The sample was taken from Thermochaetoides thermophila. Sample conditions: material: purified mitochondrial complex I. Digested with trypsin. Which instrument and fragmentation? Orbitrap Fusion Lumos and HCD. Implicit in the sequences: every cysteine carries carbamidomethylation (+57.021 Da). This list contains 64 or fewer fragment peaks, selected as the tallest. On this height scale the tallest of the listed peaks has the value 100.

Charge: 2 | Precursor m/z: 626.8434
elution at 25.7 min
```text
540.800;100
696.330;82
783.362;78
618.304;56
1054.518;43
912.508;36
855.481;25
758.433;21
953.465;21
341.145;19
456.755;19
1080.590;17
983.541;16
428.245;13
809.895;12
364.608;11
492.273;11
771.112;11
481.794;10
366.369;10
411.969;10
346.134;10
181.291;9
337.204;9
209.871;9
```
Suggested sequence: ATPAGPPPKNFR
Confidence in the match: 0.90
Mods: none
Chemical formula: C57H89N17O15
Precursor error: -0.1 ppm
Matched intensity: 39%
Bonds covered: 5 of 11
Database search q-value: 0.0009
Taxon: Chaetomium thermophilum
Measured neutral mass: 1251.672 Da
Peptide ends: one end was not made by the enzyme
Annotated peaks: 428.245 (y7++); 456.755 (y8++); 492.273 (y9++); 540.800 (y10++); 758.433 (y6+); 855.481 (y7+); 912.508 (y8+); 983.541 (y9+); 1080.590 (y10+)